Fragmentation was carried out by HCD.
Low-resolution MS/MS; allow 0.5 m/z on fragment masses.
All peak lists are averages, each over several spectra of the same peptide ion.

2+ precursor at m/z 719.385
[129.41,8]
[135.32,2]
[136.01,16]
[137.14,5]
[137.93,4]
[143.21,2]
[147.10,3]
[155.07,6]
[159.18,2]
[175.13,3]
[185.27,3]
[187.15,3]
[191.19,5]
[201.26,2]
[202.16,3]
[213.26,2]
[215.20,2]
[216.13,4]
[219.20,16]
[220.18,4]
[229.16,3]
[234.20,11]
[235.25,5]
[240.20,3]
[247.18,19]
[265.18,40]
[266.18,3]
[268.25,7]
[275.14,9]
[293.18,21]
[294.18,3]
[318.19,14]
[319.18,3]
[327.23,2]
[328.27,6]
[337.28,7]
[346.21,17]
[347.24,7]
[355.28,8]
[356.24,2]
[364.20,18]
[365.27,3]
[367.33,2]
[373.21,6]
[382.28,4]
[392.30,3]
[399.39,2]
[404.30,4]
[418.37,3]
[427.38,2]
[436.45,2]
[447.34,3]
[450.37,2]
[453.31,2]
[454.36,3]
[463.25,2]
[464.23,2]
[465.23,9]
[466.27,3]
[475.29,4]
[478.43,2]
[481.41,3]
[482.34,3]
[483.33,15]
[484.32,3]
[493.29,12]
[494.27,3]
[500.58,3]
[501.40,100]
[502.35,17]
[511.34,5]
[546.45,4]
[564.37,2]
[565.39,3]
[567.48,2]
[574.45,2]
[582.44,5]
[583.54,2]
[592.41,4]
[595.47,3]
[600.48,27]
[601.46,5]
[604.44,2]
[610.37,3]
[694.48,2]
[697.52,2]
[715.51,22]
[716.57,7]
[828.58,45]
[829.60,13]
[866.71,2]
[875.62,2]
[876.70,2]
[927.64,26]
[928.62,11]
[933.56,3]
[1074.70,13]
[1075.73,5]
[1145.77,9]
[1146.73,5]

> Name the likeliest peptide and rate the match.
EYAFVLDVPGLSK
Confidence in the match: 99%
Other candidates: none

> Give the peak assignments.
{"136.01": "immonium Y", "147.10": "y1", "234.20": "y2", "265.18": "a2", "275.14": "b2-H2O", "293.18": "b2", "346.21": "b3-H2O", "364.20": "b3", "365.27": "b3 iso1", "404.30": "y4", "483.33": "a4 or y5-H2O", "493.29": "b4-H2O", "494.27": "b4-H2O iso1", "501.40": "y5", "502.35": "y5 iso1", "511.34": "b4", "592.41": "b5-H2O", "600.48": "y6", "601.46": "y6 iso1", "610.37": "b5", "697.52": "y7-H2O", "715.51": "y7", "716.57": "y7 iso1", "828.58": "y8", "829.60": "y8 iso1", "927.64": "y9", "928.62": "y9 iso1", "1074.70": "y10", "1075.73": "y10 iso1", "1145.77": "y11", "1146.73": "y11 iso1"}

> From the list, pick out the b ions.
b2, b3, b4 and b5.

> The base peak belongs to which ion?
The identity of the m/z 501.40 peak is y5: the last 5 residues (PGLSK), charge 1+.

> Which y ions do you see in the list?
y1, y2, y4, y5, y6, y7, y8, y9, y10 and y11.

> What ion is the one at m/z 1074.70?
Assignment for m/z 1074.70: y10, i.e. the last 10 residues (FVLDVPGLSK), charge 1+.